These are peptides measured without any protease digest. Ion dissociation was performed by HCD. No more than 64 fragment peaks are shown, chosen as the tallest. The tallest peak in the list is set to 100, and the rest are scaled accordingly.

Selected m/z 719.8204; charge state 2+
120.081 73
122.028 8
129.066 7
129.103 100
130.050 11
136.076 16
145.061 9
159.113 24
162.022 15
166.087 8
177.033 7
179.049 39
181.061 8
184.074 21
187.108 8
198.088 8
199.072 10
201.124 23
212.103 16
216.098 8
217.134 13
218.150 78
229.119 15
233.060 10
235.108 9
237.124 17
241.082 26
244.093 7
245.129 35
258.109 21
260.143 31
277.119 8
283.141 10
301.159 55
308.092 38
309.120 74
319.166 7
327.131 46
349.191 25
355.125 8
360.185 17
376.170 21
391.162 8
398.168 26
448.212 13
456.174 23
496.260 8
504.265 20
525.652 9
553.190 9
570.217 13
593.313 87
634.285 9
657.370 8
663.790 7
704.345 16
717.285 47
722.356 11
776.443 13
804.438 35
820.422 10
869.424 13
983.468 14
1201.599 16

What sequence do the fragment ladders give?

Precursor m/z 719.8204, charge 2+, neutral mass 1437.626 Da.

y series, read from the C-terminus, starting from water plus a proton (19.018):
y2 218.150: +199.132 = possibly A + K
y3 349.191: +131.041 = M
y4 496.260: +147.069 = F
y5 593.313: +97.053 = P
y6 722.356: +129.043 = E
y7 869.424: +147.068 = F
y8 983.468: +114.044 = N
Beyond the last y ion, up to the whole peptide (MH+): 455.17 = a gap of unknown composition

b ladder from the N-terminus, baseline proton = 1.007:
b? 199.072: +198.065 = a gap of unknown composition
b? 327.131: +128.059 = Q
b? 456.174: +129.043 = E
b? 570.217: +114.043 = N
b? 717.285: +147.068 = F

Putting the steps together: [gap 198.065]QENFEPFM[gap 199.132]. This is not a full sequence.

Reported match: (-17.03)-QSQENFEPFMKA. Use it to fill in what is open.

(-17.03)-QS weighs 198.064, for the gap of 198.065.
KA weighs 199.132, for the gap of 199.132.
Its calculated mass is 1437.623 Da, and the precursor gives 1437.626.

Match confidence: 99%
Annotation:
120.081 → imm. F
181.061 → b2-H2O
198.088 → int. SQ-H2O
199.072 → b2
201.124 → y2-NH3
216.098 → int. SQ
217.134 → int. PF-CO
218.150 → y2
244.093 → int. EN
245.129 → int. PF
258.109 → int. QE
260.143 → int. MK
277.119 → int. FE
309.120 → b3-H2O
327.131 → b3
349.191 → y3
376.170 → int. PFM
391.162 → int. ENF
456.174 → b4
496.260 → y4
504.265 → int. PFMK
553.190 → b5-NH3
570.217 → b5
593.313 → y5
704.345 → y6-H2O
717.285 → b6
722.356 → y6
869.424 → y7
983.468 → y8